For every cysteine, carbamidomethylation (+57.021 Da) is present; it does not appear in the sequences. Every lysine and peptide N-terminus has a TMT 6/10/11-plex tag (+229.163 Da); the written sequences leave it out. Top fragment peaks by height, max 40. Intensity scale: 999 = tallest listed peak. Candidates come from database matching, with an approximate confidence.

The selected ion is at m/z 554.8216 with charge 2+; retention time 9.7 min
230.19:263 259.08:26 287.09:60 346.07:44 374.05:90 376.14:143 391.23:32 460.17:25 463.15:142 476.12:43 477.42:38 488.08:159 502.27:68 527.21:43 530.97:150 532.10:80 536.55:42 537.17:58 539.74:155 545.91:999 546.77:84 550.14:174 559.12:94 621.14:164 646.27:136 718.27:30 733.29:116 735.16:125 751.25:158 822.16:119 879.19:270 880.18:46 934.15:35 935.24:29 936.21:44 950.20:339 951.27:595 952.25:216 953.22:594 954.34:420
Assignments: 259.08 a1, 287.09 b1, 346.07 a2, 374.05 b2, 376.14 y1, 460.17 a3, 463.15 y2, 488.08 b3, 545.91 p-H2O++, 550.14 y3, 559.12 b4, 621.14 y4, 646.27 b5, 718.27 y5-NH3, 733.29 b6, 735.16 y5, 822.16 y6
Candidates, best first:
  GSNASSK [99%]
Modifications: only the fixed ones | Mass error: -0.3 ppm | Bond coverage: 6 of 6 | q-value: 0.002 | Taxon: Mus musculus | Residues the ladder does not order: none

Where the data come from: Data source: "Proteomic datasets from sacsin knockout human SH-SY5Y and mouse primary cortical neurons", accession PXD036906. The sample is from Mus musculus. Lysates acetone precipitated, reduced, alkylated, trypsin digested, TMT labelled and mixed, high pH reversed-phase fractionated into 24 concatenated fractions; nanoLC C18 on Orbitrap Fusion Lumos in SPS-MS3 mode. Peptides were generated by digestion with trypsin. MS2 fragmentation method: CID. Fragments were measured at unit resolution, so match them within 0.5 m/z.